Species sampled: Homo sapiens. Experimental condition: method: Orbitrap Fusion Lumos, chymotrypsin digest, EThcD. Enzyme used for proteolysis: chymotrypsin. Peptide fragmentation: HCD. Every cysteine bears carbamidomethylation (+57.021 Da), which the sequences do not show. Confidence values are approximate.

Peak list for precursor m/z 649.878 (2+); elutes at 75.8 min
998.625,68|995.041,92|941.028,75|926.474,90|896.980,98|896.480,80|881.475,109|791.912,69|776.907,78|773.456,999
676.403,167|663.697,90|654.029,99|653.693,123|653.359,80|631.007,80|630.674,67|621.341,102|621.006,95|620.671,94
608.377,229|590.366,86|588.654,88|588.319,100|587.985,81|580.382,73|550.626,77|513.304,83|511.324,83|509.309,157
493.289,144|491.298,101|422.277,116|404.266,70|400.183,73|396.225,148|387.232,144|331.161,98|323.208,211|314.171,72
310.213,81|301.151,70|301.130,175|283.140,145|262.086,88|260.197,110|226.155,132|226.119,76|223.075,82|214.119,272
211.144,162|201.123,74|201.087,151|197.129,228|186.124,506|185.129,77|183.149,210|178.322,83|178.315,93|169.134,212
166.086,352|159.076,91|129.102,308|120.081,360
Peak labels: nothing assigned
Leading candidate: no reliable match